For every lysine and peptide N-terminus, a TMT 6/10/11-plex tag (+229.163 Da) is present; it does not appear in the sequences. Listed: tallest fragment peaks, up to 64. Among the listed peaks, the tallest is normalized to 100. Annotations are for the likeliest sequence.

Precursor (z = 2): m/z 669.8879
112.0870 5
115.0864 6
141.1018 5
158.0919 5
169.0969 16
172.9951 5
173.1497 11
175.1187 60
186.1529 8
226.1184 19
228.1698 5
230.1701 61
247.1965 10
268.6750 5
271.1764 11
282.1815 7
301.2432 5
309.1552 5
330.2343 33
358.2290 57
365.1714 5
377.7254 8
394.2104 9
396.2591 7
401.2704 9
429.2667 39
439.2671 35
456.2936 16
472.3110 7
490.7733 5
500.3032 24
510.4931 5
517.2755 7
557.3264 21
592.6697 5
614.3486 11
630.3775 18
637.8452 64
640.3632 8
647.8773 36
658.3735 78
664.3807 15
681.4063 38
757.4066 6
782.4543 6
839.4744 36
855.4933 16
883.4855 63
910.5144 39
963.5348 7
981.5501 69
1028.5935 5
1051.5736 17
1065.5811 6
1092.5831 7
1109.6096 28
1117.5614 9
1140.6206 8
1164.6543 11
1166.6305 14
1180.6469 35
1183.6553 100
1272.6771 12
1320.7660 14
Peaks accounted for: 175.1187 (y1+); 456.2936 (y4+); 681.4063 (y6+); 782.4543 (y7+); 839.4744 (y8+); 910.5144 (y9+); 981.5501 (y10+); 358.2290 (b1+); 429.2667 (b2+); 500.3032 (b3+); 557.3264 (b4+); 658.3735 (b5+); 883.4855 (b7+); 1051.5736 (b9+); 1164.6543 (b10+); 158.0919 (y1-NH3+); 271.1764 (y2-NH3+); 439.2671 (y4-NH3+); 664.3807 (y6-NH3+); 963.5348 (y10-H2O+); 640.3632 (b5-H2O+); 330.2343 (a1+); 401.2704 (a2+); 472.3110 (a3+); 630.3775 (a5+); 855.4933 (a7+); 141.1018 (int PA-CO); 169.0969 (int PA); 226.1184 (int PQ); 282.1815 (int PAL); 394.2104 (int PQPA); 112.0870 (Imm-R-NH3); 230.1701 (cleaved tag)
Peptide: QAAGTPQPALR (confidence 0.99)
Modified residues: only the fixed ones
Calculated mass: 1337.7618 Da
Error: -0.4 ppm
Matched intensity: 65%
Order not shown by the fragments: P6-Q7, P8-A9

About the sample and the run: Species: Canis lupus familiaris. The digestion used trypsin. The spectra were recorded on Orbitrap Fusion Lumos.